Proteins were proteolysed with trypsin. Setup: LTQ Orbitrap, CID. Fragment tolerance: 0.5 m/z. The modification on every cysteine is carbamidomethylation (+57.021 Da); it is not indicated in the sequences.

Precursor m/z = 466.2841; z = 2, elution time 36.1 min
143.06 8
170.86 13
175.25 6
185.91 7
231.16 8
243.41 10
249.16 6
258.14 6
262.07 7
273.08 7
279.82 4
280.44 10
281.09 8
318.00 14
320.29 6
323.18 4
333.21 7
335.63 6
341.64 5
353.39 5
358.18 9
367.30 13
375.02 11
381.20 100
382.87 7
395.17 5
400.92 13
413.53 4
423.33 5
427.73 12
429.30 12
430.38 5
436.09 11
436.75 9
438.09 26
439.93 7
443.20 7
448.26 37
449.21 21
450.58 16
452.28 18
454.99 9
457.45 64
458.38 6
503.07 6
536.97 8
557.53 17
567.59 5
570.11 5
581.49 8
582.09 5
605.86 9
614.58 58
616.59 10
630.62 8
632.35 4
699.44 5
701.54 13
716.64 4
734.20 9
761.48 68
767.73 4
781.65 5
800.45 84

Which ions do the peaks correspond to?
231.16: y2 +VL; 429.30: y4 +PT; 557.53: y5 +K; 614.58: y6 +G; 761.48: y7 +F; 381.20: y7^2; 438.09: y8^2 +L; 318.00: b3 +GLF; 701.54: b7; 800.45: b8 +V; 400.92: b8^2; 143.06: a2; 457.45: prec-H2O^2

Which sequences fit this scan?
GLFGKPTVL
Estimated confidence: 99%

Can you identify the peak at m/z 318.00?
Peak at m/z 318.00, assigned b3: the first 3 residues (GLF), charge 1+.